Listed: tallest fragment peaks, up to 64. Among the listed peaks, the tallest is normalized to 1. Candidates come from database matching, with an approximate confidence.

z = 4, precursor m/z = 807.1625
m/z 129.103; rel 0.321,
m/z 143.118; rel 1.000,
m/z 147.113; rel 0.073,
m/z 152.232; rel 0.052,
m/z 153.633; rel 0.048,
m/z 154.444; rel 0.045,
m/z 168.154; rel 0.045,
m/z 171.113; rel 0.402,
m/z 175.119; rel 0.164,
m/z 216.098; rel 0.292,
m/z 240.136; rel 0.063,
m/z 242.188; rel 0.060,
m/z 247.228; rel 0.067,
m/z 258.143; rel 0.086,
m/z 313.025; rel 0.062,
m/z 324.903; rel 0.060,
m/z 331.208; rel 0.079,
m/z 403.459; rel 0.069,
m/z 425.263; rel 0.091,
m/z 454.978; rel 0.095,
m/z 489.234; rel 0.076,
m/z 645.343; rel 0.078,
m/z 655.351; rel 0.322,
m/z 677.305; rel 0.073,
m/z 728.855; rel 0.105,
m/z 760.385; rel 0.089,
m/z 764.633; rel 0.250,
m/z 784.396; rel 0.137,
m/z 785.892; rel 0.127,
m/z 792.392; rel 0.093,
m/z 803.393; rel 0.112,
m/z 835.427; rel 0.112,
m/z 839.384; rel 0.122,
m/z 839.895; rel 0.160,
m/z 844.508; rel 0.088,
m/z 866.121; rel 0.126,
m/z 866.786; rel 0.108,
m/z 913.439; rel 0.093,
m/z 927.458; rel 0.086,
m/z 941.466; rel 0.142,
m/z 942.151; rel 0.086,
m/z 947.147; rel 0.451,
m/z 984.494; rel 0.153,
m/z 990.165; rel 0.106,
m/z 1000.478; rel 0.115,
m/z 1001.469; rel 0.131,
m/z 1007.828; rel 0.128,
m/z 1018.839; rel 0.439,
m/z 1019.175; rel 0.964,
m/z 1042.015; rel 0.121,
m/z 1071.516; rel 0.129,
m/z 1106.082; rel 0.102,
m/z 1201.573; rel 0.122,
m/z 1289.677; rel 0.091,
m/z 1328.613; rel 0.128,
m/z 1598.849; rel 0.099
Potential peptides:
  GISQGGESWIKNEGLVIKQEASEETELHR picked at isotope +1, weak
  GISQGGESWIKN[+0.9840]EGLVIKQEASEETELHR, very weak
Deamidation and a 13C precursor both add about 1 Da.
Protein's organism: Homo sapiens; Neutral mass: 3224.621 Da (M+1 peak)
Fragment matches, taking the likeliest candidate:
m/z 143.118: a(2)
m/z 171.113: b(2)
m/z 175.119: y(1)
m/z 216.098: internal SQ
m/z 240.136: b(3)-H2O
m/z 242.188: internal IK
m/z 258.143: b(3)
m/z 425.263: y(3)
m/z 655.351: y(5)
m/z 728.855: y(12) 2+
m/z 784.396: y(6)
m/z 866.121: y(22) 3+
m/z 913.439: y(7)
m/z 947.147: y(25) 3+
m/z 984.494: y(17) 2+
m/z 1000.478: y(8)
m/z 1018.839: y(27) 3+
m/z 1019.175: y(27) 3+ 13C
m/z 1071.516: y(9)
m/z 1289.677: y(22)-H2O 2+
m/z 1328.613: y(11)

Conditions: The biological material was derived from Homo sapiens. Enzyme: trypsin. The peptide ions were fragmented by HCD.